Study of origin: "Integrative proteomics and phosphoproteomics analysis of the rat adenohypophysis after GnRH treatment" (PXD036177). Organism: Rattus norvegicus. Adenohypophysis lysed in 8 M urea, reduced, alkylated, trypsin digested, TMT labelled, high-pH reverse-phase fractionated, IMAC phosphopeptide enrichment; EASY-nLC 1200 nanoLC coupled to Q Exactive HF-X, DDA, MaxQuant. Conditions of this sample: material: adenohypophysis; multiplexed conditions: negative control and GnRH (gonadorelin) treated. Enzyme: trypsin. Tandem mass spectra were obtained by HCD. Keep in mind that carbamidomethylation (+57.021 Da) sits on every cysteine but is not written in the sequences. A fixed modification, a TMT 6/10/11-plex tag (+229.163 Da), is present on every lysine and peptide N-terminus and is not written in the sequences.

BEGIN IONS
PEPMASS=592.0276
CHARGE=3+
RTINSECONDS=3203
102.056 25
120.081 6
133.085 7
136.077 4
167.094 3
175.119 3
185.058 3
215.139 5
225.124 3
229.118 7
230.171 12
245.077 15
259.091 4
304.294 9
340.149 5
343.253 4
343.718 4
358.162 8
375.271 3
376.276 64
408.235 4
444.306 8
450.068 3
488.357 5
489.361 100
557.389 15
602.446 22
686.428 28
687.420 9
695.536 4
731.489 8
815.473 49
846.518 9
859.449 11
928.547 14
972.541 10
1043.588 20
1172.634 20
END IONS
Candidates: {"LTLEELDEIIK": "99%"}
Elemental formula: C75[13C]8H142N14[15N]2O25
Theoretical neutral mass: 1773.0541 Da
Mass error: +3.9 ppm
Intensity explained: 83%
Interpreted peaks: {"102.056": "immonium E", "215.139": "int(TL)", "229.118": "int(LD)", "230.171": "whole tag", "245.077": "int(DE)", "259.091": "int(EE)", "340.149": "int(ELD-18)", "343.253": "b1", "358.162": "int(ELD)", "376.276": "y1", "444.306": "b2", "489.361": "y2", "557.389": "b3", "602.446": "y3", "686.428": "b4", "731.489": "y4", "815.473": "b5", "846.518": "y5", "928.547": "b6", "1043.588": "b7", "1172.634": "b8"}